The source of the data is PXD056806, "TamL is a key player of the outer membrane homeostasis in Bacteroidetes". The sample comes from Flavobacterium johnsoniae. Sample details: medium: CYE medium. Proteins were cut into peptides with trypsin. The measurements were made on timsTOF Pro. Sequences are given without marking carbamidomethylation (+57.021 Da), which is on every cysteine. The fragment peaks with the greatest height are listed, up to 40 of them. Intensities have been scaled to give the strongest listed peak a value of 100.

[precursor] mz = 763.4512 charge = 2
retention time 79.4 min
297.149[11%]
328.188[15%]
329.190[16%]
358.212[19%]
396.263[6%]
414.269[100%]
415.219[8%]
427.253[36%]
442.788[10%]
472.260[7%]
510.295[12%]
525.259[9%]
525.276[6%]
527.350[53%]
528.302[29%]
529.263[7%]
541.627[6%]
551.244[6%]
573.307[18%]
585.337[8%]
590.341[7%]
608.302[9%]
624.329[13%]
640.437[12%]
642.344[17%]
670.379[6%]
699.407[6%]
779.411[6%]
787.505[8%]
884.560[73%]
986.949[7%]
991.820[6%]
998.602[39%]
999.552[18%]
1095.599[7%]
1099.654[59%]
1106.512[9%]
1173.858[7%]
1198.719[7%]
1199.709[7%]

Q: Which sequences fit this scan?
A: VDIVTNPFIIPIGK - secure

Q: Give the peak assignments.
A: b3 = 328.19, int. PFI = 358.21, y4-H2O = 396.26, y4 = 414.27, b4 = 427.25, y8 2+ = 442.79, b5-H2O = 510.30, y5 = 527.35, b5 = 528.30, b6-H2O = 624.33, y6 = 640.44, b6 = 642.34, y7 = 787.51, y8 = 884.56, y9 = 998.60, b9 = 999.55, b10-NH3 = 1095.60, y10 = 1099.65, y11 = 1198.72

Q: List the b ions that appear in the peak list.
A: b3, b4, b5, b6 and b9.

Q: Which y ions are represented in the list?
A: y4, y5, y6, y7, y8, y9, y10 and y11.